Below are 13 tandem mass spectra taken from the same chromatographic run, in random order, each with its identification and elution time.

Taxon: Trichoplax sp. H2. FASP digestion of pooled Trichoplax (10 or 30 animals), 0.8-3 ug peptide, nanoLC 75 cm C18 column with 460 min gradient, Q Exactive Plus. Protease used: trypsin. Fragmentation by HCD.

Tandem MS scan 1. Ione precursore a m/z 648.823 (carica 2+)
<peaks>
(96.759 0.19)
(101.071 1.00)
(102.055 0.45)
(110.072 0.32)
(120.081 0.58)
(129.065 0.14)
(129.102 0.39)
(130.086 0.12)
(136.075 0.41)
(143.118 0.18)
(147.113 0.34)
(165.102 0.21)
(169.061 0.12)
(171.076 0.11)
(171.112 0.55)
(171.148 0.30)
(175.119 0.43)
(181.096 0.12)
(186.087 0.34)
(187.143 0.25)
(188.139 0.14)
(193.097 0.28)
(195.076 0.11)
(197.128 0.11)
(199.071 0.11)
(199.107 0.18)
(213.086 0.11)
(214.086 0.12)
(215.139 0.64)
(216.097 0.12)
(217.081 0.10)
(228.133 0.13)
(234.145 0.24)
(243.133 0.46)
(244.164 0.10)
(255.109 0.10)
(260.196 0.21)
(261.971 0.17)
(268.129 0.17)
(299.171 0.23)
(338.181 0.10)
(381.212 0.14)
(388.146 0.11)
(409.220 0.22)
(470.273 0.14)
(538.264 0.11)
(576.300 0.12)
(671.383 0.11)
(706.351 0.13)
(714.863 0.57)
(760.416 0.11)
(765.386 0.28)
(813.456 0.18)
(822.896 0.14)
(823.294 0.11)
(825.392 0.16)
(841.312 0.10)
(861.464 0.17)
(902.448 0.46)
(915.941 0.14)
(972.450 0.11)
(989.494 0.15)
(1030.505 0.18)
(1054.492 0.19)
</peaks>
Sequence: LETQDDTLFSK [90%]
Annotated peaks: 147.113 [y1], 234.145 [y2], 381.212 [y3], 825.392 [y7], 1054.492 [y9], 243.133 [b2], 129.102 [y1-H2O], 130.086 [y1-NH3], 215.139 [a2], 101.071 [imm. Q], 102.055 [imm. E], 120.081 [imm. F]
Probable second peptide in the scan: LGQSEPTSLQHNLEAYR [z=3] - 171.112 [b2], 175.119 [y1], 299.171 [b3], 338.181 [y2], 409.220 [y3], 538.264 [y4], 765.386 [y6], 902.448 [y7], 1030.505 [y8]
tR = 136.2 min

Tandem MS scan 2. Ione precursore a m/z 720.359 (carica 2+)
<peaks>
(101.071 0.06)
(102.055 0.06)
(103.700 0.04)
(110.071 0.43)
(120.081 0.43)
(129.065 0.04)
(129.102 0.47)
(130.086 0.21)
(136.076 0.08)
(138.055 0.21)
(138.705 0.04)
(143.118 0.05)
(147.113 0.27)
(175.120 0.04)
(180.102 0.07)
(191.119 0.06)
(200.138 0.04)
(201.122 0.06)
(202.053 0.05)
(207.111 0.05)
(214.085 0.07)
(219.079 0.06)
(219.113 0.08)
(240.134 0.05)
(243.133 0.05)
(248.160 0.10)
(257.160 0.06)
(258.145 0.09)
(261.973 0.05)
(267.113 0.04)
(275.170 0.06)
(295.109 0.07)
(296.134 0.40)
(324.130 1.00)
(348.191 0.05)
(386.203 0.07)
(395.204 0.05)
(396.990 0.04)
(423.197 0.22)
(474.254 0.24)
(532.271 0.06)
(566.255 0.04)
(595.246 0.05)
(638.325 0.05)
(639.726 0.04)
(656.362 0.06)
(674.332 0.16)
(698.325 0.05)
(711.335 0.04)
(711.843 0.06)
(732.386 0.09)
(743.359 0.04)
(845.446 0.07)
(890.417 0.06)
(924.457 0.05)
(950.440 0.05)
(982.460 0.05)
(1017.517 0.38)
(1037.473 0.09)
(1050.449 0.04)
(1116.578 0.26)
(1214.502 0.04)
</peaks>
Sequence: [Acetyl]-SGHVGDLSLEQQK [99%]
Annotated peaks: 147.113 [y1], 275.170 [y2], 532.271 [y4], 732.386 [y6], 1017.517 [y9], 1116.578 [y10], 324.130 [b3], 423.197 [b4], 595.246 [b6], 1037.473 [b10], 129.102 [y1-H2O], 130.086 [y1-NH3], 257.160 [y2-H2O], 258.145 [y2-NH3], 386.203 [y3-NH3], 102.055 [a1], 296.134 [a3], 395.204 [a4], 711.843 [prec-NH3^2+], 201.122 [LS internal], 243.133 [LE internal], 101.071 [imm. Q], 110.071 [imm. H]
tR = 123.8 min

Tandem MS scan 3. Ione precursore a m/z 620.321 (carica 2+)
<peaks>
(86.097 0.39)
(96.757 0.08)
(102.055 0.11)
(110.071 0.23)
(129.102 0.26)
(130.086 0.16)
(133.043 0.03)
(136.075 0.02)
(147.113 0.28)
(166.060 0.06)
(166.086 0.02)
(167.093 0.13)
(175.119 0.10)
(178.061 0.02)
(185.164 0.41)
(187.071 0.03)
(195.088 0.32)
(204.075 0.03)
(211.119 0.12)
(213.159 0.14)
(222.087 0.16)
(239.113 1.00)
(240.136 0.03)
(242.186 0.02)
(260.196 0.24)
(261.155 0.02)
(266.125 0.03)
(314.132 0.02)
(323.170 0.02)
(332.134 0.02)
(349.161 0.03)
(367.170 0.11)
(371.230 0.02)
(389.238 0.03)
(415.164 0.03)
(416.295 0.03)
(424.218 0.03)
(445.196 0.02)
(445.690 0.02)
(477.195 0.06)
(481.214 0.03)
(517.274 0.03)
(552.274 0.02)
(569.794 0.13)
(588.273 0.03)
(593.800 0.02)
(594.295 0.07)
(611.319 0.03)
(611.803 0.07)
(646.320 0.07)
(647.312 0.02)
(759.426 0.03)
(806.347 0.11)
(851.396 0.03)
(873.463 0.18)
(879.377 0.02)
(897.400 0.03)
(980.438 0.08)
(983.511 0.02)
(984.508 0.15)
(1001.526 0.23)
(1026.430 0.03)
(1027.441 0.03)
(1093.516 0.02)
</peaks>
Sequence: THQNLQEEIK [99%]
Annotated peaks: 147.113 [y1], 260.196 [y2], 389.238 [y3], 759.426 [y6], 873.463 [y7], 1001.526 [y8], 569.794 [y9^2+], 239.113 [b2], 367.170 [b3], 481.214 [b4], 594.295 [b5], 851.396 [b7], 980.438 [b8], 1093.516 [b9], 129.102 [y1-H2O], 130.086 [y1-NH3], 242.186 [y2-H2O], 371.230 [y3-H2O], 983.511 [y8-H2O], 349.161 [b3-H2O], 211.119 [a2], 611.319 [prec-H2O^2+], 611.803 [prec-NH3^2+], 266.125 [HQ internal], 86.097 [imm. L/I], 102.055 [imm. E], 110.071 [imm. H]
tR = 49.3 min

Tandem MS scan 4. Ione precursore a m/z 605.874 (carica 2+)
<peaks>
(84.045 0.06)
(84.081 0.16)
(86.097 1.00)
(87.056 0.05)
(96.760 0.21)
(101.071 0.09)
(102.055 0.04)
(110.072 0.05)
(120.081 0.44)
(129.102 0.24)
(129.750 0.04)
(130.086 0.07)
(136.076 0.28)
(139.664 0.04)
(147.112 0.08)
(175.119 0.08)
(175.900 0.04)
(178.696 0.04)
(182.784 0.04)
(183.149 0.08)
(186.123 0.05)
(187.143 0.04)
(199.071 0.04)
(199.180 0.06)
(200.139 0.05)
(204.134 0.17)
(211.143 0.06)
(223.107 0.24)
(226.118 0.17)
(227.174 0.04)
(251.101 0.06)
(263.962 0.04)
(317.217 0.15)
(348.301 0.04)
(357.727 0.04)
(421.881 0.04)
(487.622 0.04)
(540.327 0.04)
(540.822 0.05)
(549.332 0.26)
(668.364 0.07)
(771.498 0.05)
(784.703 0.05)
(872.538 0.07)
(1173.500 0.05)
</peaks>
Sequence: LPQTDLLILGK [99%]
Annotated peaks: 147.112 [y1], 204.134 [y2], 317.217 [y3], 771.498 [y7], 872.538 [y8], 549.332 [y10^2+], 211.143 [b2], 668.364 [b6], 129.102 [y1-H2O], 130.086 [y1-NH3], 186.123 [y2-H2O], 540.327 [y10-H2O^2+], 540.822 [y10-NH3^2+], 183.149 [a2], 199.180 [LL-CO internal], 226.118 [PQ internal], 227.174 [LL internal], 84.045 [imm. Q-NH3], 84.081 [imm. K-NH3], 86.097 [imm. L/I], 101.071 [imm. Q]
tR = 242.5 min

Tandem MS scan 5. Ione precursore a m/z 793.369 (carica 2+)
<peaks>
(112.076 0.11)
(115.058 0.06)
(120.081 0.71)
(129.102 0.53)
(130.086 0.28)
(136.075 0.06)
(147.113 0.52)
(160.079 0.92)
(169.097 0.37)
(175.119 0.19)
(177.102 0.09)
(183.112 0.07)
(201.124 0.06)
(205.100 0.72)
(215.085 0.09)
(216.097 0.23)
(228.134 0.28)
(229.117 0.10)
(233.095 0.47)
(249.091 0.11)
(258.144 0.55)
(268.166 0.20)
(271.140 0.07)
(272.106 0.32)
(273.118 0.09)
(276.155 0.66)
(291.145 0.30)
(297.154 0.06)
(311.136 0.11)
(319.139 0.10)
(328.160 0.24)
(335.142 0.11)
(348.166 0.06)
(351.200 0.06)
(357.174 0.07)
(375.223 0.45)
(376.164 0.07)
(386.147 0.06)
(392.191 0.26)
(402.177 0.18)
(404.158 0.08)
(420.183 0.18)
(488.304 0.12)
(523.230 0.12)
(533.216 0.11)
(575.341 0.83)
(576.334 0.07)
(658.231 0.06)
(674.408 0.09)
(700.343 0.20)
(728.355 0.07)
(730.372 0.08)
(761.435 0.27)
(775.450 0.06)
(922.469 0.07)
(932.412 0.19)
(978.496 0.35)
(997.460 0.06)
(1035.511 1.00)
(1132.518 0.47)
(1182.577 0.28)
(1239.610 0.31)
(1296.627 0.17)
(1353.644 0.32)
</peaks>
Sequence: MTGGGFGGC[Carbamidomethyl]SVSLVEK [99%]
Annotated peaks: 147.113 [y1], 276.155 [y2], 375.223 [y3], 488.304 [y4], 575.341 [y5], 674.408 [y6], 761.435 [y7], 978.496 [y9], 1035.511 [y10], 1182.577 [y11], 1239.610 [y12], 1296.627 [y13], 1353.644 [y14], 233.095 [b2], 404.158 [b5], 129.102 [y1-H2O], 130.086 [y1-NH3], 258.144 [y2-H2O], 215.085 [b2-H2O], 272.106 [b3-H2O], 386.147 [b5-H2O], 533.216 [b6-H2O], 205.100 [a2], 376.164 [a5], 183.112 [SL-H2O internal], 201.124 [SL internal], 216.097 [TGG internal], 229.117 [VE internal], 273.118 [TGGG internal], 319.139 [GGGF internal], 120.081 [imm. F]
tR = 167.3 min

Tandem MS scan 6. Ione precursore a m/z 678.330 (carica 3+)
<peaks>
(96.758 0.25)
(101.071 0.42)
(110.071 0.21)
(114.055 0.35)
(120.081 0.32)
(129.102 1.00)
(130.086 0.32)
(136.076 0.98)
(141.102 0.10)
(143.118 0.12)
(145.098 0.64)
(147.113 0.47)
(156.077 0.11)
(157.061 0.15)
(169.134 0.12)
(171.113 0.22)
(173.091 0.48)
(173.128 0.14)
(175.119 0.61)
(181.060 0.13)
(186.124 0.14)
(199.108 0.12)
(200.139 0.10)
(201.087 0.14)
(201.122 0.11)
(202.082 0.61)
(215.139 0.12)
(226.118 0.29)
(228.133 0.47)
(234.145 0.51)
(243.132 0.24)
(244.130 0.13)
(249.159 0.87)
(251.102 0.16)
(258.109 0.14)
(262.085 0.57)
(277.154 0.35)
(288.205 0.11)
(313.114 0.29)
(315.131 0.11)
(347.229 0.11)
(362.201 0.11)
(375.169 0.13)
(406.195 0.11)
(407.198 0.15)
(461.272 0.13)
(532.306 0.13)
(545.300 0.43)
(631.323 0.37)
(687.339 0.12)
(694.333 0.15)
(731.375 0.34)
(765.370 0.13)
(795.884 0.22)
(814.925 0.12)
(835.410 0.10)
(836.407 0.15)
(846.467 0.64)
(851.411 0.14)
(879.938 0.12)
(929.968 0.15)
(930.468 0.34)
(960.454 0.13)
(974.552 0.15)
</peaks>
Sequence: [Acetyl]-ASNQESLGDDKGGSLANLSK [99%]
Annotated peaks: 147.113 [y1], 234.145 [y2], 347.229 [y3], 461.272 [y4], 532.306 [y5], 846.467 [y9], 545.300 [y11^2+], 631.323 [y13^2+], 731.375 [y15^2+], 114.055 [b1], 201.087 [b2], 315.131 [b3], 129.102 [y1-H2O], 130.086 [y1-NH3], 851.411 [y17-NH3^2+], 173.091 [a2], 202.082 [GGS internal], 101.071 [imm. Q]
tR = 150.7 min

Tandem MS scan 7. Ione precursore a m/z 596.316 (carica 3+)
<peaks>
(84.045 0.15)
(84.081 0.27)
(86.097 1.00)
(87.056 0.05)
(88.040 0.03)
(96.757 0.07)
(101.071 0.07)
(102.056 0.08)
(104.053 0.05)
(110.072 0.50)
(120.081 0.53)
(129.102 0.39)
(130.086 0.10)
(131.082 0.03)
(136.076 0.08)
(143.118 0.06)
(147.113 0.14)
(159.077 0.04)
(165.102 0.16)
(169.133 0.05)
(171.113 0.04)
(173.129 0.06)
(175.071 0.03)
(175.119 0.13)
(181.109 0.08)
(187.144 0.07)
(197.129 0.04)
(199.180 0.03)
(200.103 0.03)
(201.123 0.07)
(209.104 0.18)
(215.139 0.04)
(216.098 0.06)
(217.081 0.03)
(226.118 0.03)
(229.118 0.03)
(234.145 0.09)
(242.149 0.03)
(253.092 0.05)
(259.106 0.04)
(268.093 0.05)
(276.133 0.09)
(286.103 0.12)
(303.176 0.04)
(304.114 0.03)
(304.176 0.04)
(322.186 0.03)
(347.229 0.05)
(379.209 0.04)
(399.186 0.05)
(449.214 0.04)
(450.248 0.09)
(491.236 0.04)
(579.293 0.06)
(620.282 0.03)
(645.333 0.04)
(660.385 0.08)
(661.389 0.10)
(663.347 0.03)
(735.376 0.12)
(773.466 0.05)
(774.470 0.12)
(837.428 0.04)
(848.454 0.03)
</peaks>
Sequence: HALGLNTDKDFLDLSK [99%]
Annotated peaks: 147.113 [y1], 234.145 [y2], 347.229 [y3], 837.428 [y7], 209.104 [b2], 322.186 [b3], 379.209 [b4], 663.347 [b12^2+], 129.102 [y1-H2O], 130.086 [y1-NH3], 304.176 [b3-H2O], 181.109 [a2], 143.118 [LG-CO internal], 171.113 [LG internal], 173.129 [LS-CO internal], 201.123 [LS internal], 216.098 [NT internal], 217.081 [TD internal], 229.118 [LD internal], 242.149 [ALG internal], 84.081 [imm. K-NH3], 86.097 [imm. L/I], 87.056 [imm. N], 88.040 [imm. D], 110.072 [imm. H], 120.081 [imm. F]
Probable second peptide in the scan: FQPVHDLTIGVEFGAR [z=3] - 175.119 [y1], 276.133 [b2], 303.176 [y3], 450.248 [y4], 579.293 [y5], 735.376 [y7]
tR = 390.5 min

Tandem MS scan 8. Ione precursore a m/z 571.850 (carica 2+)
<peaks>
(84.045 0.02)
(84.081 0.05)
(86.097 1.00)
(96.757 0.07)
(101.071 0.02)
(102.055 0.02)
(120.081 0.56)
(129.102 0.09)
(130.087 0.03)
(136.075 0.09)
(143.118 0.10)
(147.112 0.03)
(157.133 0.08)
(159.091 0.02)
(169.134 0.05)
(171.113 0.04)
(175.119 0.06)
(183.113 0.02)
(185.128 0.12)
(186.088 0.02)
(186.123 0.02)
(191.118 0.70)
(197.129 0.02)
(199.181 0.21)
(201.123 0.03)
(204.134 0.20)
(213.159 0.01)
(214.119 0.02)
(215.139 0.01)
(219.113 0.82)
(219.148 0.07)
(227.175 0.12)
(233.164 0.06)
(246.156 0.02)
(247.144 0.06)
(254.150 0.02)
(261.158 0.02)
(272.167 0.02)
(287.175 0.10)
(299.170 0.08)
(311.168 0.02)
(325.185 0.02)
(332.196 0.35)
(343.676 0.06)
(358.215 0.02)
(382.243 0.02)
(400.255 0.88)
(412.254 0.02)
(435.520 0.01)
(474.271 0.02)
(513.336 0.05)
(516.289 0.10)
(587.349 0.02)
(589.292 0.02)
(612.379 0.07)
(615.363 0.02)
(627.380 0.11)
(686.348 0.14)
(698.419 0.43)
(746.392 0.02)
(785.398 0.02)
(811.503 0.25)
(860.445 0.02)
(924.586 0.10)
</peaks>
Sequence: AFLLANIPVGK [99%]
Annotated peaks: 147.112 [y1], 204.134 [y2], 400.255 [y4], 513.336 [y5], 627.380 [y6], 698.419 [y7], 811.503 [y8], 924.586 [y9], 219.113 [b2], 332.196 [b3], 129.102 [y1-H2O], 130.087 [y1-NH3], 186.123 [y2-H2O], 382.243 [y4-H2O], 191.118 [a2], 157.133 [LA-CO internal], 169.134 [PV-CO internal], 185.128 [LA internal], 186.088 [AN internal], 197.129 [PV internal], 199.181 [LL-CO internal], 227.175 [LL internal], 233.164 [FL-CO internal], 254.150 [PVG internal], 261.158 [FL internal], 299.170 [LAN internal], 325.185 [NIP internal], 412.254 [LLAN internal], 84.081 [imm. K-NH3], 86.097 [imm. L/I], 120.081 [imm. F]
tR = 252.4 min

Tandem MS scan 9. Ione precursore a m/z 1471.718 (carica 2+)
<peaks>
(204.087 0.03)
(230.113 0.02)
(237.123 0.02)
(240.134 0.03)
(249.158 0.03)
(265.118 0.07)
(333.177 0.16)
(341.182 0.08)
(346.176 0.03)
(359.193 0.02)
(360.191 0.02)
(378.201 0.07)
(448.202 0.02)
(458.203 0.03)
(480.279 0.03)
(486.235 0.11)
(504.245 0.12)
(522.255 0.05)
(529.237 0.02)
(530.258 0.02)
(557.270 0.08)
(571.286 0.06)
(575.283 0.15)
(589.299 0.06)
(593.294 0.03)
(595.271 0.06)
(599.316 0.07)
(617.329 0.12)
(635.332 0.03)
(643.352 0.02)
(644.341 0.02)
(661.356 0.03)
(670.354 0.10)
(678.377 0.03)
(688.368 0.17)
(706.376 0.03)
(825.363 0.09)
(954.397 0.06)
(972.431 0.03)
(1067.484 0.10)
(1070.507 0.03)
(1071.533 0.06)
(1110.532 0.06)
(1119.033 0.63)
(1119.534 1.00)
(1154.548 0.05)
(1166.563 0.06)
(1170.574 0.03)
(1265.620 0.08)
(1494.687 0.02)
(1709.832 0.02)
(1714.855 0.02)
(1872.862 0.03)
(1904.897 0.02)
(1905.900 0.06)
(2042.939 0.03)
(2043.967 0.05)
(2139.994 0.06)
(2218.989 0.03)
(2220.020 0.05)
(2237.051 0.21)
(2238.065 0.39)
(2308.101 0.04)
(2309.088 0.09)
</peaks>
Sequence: GTVTYIAPPGNYTINDVVLETEFDGEK [99%]
Annotated peaks: 333.177 [y3], 448.202 [y4], 595.271 [y5], 825.363 [y7], 954.397 [y8], 1067.484 [y9], 1166.563 [y10], 1265.620 [y11], 1494.687 [y13], 2042.939 [y18], 2139.994 [y19], 1070.507 [y19^2+], 2237.051 [y20], 1119.033 [y20^2+], 2308.101 [y21], 1154.548 [y21^2+], 359.193 [b4], 522.255 [b5], 635.332 [b6], 706.376 [b7], 1071.533 [b11], 2220.020 [y20-NH3], 1110.532 [y20-NH3^2+], 240.134 [b3-H2O], 341.182 [b4-H2O], 504.245 [b5-H2O], 617.329 [b6-H2O], 688.368 [b7-H2O], 678.377 [a7], 237.123 [TY-CO internal], 265.118 [TY internal], 360.191 [TYI-H2O internal], 378.201 [TYI internal], 529.237 [PPGNY internal], 1119.534 [y20^2+ 13C], 2238.065 [y20 13C], 2309.088 [y21 13C]
tR = 386.1 min

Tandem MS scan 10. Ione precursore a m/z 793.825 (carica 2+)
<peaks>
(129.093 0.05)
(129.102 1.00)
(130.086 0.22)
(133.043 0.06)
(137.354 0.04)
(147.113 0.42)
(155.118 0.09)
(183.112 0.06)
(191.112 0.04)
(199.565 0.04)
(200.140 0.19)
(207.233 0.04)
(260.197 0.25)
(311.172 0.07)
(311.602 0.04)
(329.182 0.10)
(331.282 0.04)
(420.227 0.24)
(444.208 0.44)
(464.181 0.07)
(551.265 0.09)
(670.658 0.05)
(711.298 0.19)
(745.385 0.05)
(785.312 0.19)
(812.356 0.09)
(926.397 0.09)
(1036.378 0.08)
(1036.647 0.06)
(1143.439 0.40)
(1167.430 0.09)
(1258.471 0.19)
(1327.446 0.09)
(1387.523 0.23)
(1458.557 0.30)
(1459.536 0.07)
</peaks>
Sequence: KAEDGC[Carbamidomethyl]NTC[Carbamidomethyl]MC[Carbamidomethyl]LK [99%]
Annotated peaks: 147.113 [y1], 260.197 [y2], 420.227 [y3], 551.265 [y4], 711.298 [y5], 812.356 [y6], 926.397 [y7], 1143.439 [y9], 1258.471 [y10], 1387.523 [y11], 1458.557 [y12], 200.140 [b2], 329.182 [b3], 444.208 [b4], 1036.378 [b9], 1167.430 [b10], 1327.446 [b11], 129.102 [y1-H2O], 130.086 [y1-NH3], 183.112 [b2-NH3], 311.172 [b3-H2O], 785.312 [prec-NH3^2+], 133.043 [imm. C(cam)]
tR = 53.5 min

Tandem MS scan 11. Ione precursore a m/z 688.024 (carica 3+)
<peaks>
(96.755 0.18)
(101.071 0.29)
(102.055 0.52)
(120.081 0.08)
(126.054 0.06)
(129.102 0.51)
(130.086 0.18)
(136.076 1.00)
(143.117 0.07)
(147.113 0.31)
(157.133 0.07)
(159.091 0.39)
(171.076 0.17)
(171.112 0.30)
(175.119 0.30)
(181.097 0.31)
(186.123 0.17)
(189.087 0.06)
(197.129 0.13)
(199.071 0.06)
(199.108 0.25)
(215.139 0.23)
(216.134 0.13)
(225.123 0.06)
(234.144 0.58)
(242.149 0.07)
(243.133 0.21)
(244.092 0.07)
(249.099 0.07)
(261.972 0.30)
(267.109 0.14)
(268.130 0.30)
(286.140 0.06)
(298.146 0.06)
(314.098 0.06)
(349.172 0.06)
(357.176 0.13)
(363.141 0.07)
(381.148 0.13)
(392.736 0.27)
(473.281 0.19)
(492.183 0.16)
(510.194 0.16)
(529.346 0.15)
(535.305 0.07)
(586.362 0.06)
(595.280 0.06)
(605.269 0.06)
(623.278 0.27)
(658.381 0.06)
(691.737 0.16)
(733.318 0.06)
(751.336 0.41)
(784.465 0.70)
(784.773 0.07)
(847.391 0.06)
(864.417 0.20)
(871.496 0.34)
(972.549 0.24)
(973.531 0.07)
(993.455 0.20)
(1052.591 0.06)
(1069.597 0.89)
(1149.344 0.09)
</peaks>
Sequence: EHNELQIEPTSPTIQVAR [99%]
Annotated peaks: 175.119 [y1], 473.281 [y4], 586.362 [y5], 784.465 [y7], 392.736 [y7^2+], 871.496 [y8], 972.549 [y9], 1069.597 [y10], 535.305 [y10^2+], 267.109 [b2], 381.148 [b3], 510.194 [b4], 623.278 [b5], 751.336 [b6], 864.417 [b7], 993.455 [b8], 249.099 [b2-H2O], 363.141 [b3-H2O], 492.183 [b4-H2O], 605.269 [b5-H2O], 733.318 [b6-H2O], 847.391 [b7-NH3], 102.055 [a1], 595.280 [a5], 143.117 [VA-CO internal], 171.076 [TS-H2O internal], 171.112 [VA internal], 181.097 [PT-H2O internal], 189.087 [TS internal], 197.129 [TI-H2O internal], 199.108 [PT internal], 215.139 [TI internal], 225.123 [EL-H2O internal], 242.149 [LQ internal], 243.133 [EL internal], 244.092 [NE internal], 268.130 [PTS-H2O internal], 286.140 [PTS internal], 357.176 [NEL internal], 101.071 [imm. Q]
tR = 174.9 min

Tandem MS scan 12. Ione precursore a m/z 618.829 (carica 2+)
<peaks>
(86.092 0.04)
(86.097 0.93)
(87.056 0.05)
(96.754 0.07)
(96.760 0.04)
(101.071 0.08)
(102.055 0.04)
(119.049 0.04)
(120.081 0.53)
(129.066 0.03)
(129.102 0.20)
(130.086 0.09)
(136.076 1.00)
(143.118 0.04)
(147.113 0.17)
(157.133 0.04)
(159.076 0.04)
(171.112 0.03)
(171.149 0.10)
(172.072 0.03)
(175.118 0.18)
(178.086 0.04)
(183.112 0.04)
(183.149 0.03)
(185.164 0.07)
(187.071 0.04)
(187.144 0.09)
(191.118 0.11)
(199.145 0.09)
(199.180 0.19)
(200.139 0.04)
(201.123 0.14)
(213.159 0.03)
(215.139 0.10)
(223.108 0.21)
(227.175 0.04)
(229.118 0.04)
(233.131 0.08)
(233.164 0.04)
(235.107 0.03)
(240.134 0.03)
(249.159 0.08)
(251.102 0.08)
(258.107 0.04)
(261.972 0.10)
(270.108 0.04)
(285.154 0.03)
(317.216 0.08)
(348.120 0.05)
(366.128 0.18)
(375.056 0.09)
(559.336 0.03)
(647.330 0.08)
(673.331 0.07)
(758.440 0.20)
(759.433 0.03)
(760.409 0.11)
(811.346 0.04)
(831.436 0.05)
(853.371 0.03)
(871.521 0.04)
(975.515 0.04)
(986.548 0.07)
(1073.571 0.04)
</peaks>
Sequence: YSDLAQELGIK [99%]
Annotated peaks: 147.113 [y1], 317.216 [y3], 559.336 [y5], 758.440 [y7], 871.521 [y8], 986.548 [y9], 1073.571 [y10], 251.102 [b2], 366.128 [b3], 129.102 [y1-H2O], 130.086 [y1-NH3], 348.120 [b3-H2O], 223.108 [a2], 143.118 [LG-CO internal], 171.112 [LG internal], 201.123 [DL-CO internal], 229.118 [DL internal], 258.107 [QE internal], 86.097 [imm. L/I], 101.071 [imm. Q], 102.055 [imm. E], 136.076 [imm. Y]
tR = 207.9 min

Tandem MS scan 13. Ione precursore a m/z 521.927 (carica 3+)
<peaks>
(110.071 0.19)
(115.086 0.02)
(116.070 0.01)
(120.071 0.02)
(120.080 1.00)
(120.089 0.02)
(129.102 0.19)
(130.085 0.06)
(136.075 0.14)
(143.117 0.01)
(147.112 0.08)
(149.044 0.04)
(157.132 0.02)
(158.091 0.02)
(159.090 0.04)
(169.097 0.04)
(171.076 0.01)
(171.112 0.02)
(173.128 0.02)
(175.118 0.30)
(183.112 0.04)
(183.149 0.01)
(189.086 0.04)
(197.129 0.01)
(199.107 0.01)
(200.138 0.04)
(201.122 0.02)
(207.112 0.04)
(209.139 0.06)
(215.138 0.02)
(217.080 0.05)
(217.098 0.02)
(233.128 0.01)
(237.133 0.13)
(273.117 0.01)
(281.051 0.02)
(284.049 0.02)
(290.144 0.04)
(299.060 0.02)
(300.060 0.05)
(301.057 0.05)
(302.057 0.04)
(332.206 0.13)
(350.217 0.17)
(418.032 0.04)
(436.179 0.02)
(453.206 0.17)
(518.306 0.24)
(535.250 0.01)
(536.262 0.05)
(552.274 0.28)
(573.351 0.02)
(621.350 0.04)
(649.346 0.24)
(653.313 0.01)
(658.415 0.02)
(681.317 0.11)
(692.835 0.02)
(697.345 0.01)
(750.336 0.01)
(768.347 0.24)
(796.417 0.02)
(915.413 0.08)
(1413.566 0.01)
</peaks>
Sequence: HVLPAMFSEVYDR [99%]
Annotated peaks: 175.118 [y1], 290.144 [y2], 453.206 [y3], 552.274 [y4], 681.317 [y5], 768.347 [y6], 915.413 [y7], 237.133 [b2], 350.217 [b3], 518.306 [b5], 649.346 [b6], 796.417 [b7], 158.091 [y1-NH3], 273.117 [y2-NH3], 436.179 [y3-NH3], 535.250 [y4-NH3], 750.336 [y6-H2O], 332.206 [b3-H2O], 209.139 [a2], 621.350 [a6], 169.097 [PA internal], 189.086 [SE-CO internal], 217.080 [SE internal], 110.071 [imm. H], 120.080 [imm. F], 136.075 [imm. Y]
tR = 397.9 min